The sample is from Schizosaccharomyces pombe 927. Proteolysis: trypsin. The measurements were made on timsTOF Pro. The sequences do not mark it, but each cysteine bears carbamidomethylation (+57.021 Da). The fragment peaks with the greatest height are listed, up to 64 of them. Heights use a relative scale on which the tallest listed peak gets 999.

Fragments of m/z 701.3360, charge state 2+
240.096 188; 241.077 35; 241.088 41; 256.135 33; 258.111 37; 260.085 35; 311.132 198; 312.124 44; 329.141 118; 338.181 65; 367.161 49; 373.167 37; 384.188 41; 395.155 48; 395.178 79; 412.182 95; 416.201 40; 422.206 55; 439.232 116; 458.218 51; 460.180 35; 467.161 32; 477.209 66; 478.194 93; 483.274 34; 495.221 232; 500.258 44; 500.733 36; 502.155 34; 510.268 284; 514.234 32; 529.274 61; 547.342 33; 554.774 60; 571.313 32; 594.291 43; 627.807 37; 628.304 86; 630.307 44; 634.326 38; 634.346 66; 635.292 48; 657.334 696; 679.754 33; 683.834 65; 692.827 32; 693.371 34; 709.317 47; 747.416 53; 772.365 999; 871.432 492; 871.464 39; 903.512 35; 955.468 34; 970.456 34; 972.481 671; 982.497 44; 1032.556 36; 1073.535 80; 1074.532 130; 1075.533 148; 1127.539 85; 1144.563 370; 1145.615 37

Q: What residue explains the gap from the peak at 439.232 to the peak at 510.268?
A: The spacing comes out at 71.036. That corresponds to alanine (A), residue mass 71.037.

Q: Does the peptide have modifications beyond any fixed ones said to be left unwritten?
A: No, none to report.

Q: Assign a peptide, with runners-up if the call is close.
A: EQATTVDFATYR (99%)

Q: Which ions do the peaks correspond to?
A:
240.096: b2-H2O
258.111: b2
311.132: b3-H2O
312.124: b3-NH3
329.141: b3
338.181: y2
412.182: b4-H2O
422.206: y3-NH3
439.232: y3
510.268: y4
627.807: y11-H2O++
628.304: y11-NH3++
630.307: b6
657.334: y5
692.827: p-NH3++
772.365: y6
871.432: y7
955.468: y8-NH3
972.481: y8
1073.535: y9
1127.539: y10-NH3
1144.563: y10

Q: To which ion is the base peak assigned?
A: m/z 772.365 corresponds to y6, i.e. the last 6 residues (DFATYR), charge 1+.

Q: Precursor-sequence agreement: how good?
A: From the calculated m/z, 701.3359, an error of +0.2 ppm follows.

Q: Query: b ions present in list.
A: b2, b3 and b6.